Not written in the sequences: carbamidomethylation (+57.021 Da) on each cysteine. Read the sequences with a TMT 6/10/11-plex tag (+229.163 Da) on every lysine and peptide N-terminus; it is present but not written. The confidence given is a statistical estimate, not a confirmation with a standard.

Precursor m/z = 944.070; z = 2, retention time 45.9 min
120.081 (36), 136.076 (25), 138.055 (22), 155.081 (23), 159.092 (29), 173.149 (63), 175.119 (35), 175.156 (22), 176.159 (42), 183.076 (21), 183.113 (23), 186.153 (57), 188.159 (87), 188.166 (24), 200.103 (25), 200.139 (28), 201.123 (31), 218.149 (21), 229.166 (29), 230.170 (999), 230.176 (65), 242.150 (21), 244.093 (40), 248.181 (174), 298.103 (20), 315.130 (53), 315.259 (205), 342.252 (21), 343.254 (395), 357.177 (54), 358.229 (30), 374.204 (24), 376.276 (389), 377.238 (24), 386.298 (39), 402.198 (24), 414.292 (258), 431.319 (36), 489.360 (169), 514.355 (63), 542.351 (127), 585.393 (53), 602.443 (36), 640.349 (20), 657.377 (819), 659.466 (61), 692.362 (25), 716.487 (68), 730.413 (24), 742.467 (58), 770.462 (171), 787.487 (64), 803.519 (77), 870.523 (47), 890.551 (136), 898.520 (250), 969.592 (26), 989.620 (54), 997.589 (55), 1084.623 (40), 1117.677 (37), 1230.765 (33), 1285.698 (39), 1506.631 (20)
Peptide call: LAQDIQVSSGGILK
Estimated confidence: 99%
Monoisotopic mass: 1886.1243 Da
Backbone bonds with an ion: 13 of 13
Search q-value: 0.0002
Protein: Ectonucleoside triphosphate diphosphohydrolase 1 (Entpd1, P97687)
Position in protein: 265-278
Precursor neutral mass: 1886.125 Da
Order taken from the database: none
Peak identities:
120.081 36 n/a
136.076 25 n/a
138.055 22 n/a
155.081 23 n/a
159.092 29 n/a
173.149 63 n/a
175.119 35 n/a
175.156 22 n/a
176.159 42 n/a
183.076 21 n/a
183.113 23 n/a
186.153 57 n/a
188.159 87 n/a
188.166 24 n/a
200.103 25 int. AQ
200.139 28 n/a
201.123 31 n/a
218.149 21 n/a
229.166 29 n/a
230.170 999 tag ion
230.176 65 n/a
242.150 21 int. IQ
244.093 40 int. QD
248.181 174 n/a
298.103 20 n/a
315.130 53 int. AQD
315.259 205 a1
342.252 21 n/a
343.254 395 b1
357.177 54 int. QDI
358.229 30 n/a
374.204 24 n/a
376.276 389 y1
377.238 24 n/a
386.298 39 a2
402.198 24 int. QVSS
414.292 258 b2
431.319 36 n/a
489.360 169 y2
514.355 63 a3
542.351 127 b3
585.393 53 n/a
602.443 36 y3
640.349 20 b4-17
657.377 819 b4
659.466 61 y4
692.362 25 n/a
716.487 68 y5
730.413 24 n/a
742.467 58 a5
770.462 171 b5
787.487 64 n/a
803.519 77 y6
870.523 47 a6
890.551 136 y7
898.520 250 b6
969.592 26 a7
989.620 54 y8
997.589 55 b7
1084.623 40 b8
1117.677 37 y9
1230.765 33 y10
1285.698 39 b11
1506.631 20 n/a

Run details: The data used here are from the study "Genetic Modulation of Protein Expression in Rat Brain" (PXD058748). Biological source: Rattus norvegicus. Sample conditions: material: whole brain. Enzyme used for proteolysis: trypsin. Spectra were acquired by HCD fragmentation; the instrument was Orbitrap Fusion.